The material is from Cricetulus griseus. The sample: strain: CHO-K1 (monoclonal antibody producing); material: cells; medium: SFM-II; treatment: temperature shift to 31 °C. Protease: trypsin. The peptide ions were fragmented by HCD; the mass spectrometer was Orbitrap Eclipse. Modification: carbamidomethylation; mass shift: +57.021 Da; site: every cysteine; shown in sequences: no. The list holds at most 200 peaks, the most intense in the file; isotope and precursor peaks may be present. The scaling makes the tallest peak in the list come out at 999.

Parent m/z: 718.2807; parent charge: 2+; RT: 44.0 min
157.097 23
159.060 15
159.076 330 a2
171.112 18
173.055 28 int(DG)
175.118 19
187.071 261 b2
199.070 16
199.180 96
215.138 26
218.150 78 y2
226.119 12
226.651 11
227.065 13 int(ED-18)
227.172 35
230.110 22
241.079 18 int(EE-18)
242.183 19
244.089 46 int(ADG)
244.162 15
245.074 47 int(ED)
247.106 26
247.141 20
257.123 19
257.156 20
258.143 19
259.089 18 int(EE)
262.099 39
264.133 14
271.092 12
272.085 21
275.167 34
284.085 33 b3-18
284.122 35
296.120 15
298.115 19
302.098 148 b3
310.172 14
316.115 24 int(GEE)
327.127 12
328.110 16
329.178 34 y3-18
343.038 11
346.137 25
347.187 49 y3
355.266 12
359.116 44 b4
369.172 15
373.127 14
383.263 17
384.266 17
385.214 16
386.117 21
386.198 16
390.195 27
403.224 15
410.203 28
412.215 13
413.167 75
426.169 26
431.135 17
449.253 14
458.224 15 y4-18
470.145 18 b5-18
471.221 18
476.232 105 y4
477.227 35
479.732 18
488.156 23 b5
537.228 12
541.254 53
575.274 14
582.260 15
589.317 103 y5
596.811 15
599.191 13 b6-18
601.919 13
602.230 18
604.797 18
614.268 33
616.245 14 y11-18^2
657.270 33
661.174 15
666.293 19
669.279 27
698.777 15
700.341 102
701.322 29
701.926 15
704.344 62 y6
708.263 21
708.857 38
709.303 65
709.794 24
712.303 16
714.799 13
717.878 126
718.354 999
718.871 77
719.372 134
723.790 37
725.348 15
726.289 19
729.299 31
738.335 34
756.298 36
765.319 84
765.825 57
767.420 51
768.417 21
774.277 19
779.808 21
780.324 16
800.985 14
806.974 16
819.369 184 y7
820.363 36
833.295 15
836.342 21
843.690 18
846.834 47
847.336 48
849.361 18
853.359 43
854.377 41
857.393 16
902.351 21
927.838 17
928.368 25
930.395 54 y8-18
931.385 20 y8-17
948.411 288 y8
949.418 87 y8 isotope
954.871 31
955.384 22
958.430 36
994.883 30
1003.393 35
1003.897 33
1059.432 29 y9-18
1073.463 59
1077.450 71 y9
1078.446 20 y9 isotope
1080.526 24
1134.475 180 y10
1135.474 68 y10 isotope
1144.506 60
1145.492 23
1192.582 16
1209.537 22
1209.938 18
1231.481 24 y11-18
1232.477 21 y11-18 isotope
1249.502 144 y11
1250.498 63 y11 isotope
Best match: DADGEEDDIEEAK (strong)
Precursor error: -11.5 ppm
Explained intensity: 39%
Bonds covered: 10 of 12
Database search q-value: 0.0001
Neutral mass: 1434.547 Da